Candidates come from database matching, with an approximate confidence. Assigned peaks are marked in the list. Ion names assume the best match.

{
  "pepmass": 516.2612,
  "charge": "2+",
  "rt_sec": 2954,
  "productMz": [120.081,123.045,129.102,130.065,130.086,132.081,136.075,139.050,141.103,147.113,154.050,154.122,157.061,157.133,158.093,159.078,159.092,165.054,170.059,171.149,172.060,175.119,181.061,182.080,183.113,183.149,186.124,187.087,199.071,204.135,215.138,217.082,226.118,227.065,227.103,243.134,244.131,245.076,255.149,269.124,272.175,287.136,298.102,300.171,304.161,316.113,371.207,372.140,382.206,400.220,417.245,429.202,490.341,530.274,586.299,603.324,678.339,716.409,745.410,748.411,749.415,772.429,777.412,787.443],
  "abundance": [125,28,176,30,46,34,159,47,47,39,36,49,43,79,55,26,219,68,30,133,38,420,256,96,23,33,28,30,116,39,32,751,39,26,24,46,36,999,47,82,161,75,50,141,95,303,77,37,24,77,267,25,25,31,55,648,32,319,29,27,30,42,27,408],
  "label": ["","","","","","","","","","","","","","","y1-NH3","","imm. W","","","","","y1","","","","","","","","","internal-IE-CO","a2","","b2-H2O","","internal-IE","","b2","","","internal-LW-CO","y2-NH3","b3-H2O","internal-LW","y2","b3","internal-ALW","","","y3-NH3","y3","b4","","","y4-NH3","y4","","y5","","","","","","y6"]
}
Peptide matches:
1) DEALWIER, 99%
PTMs: none
Error: -0.5 ppm
Matched intensity: 69%
Cleavages seen: 6 of 7
Protein match: N-acetylglucosaminylphosphatidylinositol deacetylase (AFUA_8G00630, Q4WB08)
Protein positions: 256-263
Observed mass: 1030.508 Da

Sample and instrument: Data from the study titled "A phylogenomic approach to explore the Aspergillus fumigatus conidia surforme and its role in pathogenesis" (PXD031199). Experimental condition: material: conidial surface peptides (trypsin shaving); medium: potato dextrose agar. Digestion of the proteins employed trypsin. For these measurements the instrument was Q Exactive HF.